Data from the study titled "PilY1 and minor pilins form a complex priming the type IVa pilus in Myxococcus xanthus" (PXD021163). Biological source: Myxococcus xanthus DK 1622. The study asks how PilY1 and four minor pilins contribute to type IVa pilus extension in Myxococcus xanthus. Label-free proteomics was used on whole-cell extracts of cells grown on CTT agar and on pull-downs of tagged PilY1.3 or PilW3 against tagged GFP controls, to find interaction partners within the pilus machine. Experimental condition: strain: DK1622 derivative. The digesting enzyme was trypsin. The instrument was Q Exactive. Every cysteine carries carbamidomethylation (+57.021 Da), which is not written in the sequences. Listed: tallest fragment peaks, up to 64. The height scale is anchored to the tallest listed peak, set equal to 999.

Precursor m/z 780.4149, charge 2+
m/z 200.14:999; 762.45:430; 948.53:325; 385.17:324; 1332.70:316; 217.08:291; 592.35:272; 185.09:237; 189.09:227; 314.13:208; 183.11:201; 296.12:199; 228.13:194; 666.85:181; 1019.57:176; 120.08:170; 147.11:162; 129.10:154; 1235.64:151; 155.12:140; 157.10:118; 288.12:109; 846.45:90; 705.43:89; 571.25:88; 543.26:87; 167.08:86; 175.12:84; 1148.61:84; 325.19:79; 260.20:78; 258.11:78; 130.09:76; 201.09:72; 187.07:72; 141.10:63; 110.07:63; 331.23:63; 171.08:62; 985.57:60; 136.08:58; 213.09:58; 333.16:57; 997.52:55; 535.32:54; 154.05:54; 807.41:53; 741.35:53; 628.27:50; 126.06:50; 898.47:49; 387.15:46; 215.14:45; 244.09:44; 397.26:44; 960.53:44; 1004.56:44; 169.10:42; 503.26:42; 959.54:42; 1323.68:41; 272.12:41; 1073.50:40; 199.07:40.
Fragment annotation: y1 at 147.11 | y2 at 260.20 | y3 at 331.23 | y5 at 535.32 | y6 at 592.35 | y7 at 705.43 | y8 at 762.45 | y9 at 948.53 | y10 at 1019.57 | y11 at 1148.61 | y12 at 1235.64 | y13 at 1332.70 | y13(2+) at 666.85 | b2 at 228.13 | b3 at 325.19 | y1-H2O at 129.10 | y1-NH3 at 130.09 | a2 at 200.14 | internal PS-CO at 157.10 | internal PS-H2O at 167.08 | internal PS at 185.09 | internal SE-CO at 189.09 | internal SE-H2O at 199.07 | internal EA at 201.09 | internal SE at 217.08 | internal SEA at 288.12 | internal PSE-H2O at 296.12 | internal PSE at 314.13 | internal GGFA at 333.16 | internal PSEA at 385.17 | internal PSEAW at 571.25 | internal PSEAWG at 628.27 | immonium F at 120.08
Suggested sequence: NLPSEAWGIGGFAIK
Chance of being right: 0.99
PTMs: none
Elemental formula: C73H110N18O20
Measured neutral mass: 1558.815 Da
Order taken from the database: N1-L2, G11-F12